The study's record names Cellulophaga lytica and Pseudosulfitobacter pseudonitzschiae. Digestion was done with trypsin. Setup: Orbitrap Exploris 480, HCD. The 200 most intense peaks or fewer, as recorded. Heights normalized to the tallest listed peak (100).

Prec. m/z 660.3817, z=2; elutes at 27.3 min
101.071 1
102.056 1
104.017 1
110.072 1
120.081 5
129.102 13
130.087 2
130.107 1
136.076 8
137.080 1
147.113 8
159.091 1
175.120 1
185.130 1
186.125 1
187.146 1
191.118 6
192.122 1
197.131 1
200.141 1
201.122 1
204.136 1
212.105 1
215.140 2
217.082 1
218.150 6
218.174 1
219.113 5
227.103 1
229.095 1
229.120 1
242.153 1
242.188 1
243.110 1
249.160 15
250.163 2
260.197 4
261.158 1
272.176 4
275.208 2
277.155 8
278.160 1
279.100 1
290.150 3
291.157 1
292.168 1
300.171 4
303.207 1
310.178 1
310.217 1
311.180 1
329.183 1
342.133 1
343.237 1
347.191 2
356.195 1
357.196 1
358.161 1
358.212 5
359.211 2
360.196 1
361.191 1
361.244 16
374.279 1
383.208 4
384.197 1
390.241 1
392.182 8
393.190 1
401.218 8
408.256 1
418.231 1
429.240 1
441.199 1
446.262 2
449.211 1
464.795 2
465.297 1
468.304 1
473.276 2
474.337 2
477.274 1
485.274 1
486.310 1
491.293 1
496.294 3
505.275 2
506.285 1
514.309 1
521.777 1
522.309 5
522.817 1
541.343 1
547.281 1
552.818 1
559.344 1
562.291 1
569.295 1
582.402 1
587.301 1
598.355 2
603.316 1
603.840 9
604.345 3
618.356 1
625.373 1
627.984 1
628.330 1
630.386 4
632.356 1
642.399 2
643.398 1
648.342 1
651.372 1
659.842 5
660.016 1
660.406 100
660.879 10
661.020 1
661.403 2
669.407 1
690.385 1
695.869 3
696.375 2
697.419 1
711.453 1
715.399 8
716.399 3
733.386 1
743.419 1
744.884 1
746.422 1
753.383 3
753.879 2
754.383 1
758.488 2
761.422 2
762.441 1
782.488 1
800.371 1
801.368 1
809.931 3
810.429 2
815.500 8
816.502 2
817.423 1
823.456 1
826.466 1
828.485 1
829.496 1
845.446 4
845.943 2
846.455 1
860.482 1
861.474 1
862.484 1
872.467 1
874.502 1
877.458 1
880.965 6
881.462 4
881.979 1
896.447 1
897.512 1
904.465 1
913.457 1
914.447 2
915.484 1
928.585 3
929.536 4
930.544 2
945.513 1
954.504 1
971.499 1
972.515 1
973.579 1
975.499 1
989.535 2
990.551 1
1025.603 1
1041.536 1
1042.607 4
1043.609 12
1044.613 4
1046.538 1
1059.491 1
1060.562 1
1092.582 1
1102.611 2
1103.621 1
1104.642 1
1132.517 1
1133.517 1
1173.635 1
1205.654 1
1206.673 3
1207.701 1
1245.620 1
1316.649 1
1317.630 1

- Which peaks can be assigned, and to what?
  147.113  y1
218.150  y2
347.191  y3
446.262  y4
559.344  y5
630.386  y6
815.500  y8
408.256  y8^2
928.585  y9
464.795  y9^2
1043.609  y10
522.309  y10^2
1206.673  y11
603.840  y11^2
277.155  b2
392.182  b3
562.291  b5
690.385  b6
761.422  b7
874.502  b8
973.579  b9
1102.611  b10
129.102  y1-H2O
130.087  y1-NH3
200.141  y2-H2O
201.122  y2-NH3
329.183  y3-H2O
429.240  y4-NH3
1025.603  y10-H2O
249.160  a2
651.372  p-H2O^2
185.130  internal AI
186.125  internal GK
229.120  internal DL
279.100  internal YD
102.056  imm. E
136.076  imm. Y
130.107  y1-H2O iso1
137.080  imm. Y iso1
250.163  a2 iso1
278.160  b2 iso1
465.297  y9^2 iso1
604.345  y11^2 iso1
816.502  y8 iso1
1044.613  y10 iso1
1103.621  b10 iso1

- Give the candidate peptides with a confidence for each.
  IYDLGKAIVEAK, 99%
Apparently also in the isolation window: IYITIPVEDKK, charge 2, m/z 659.89; its peaks: y2 275.208, b3 390.241, y6 715.399, y7 828.485, b8 929.536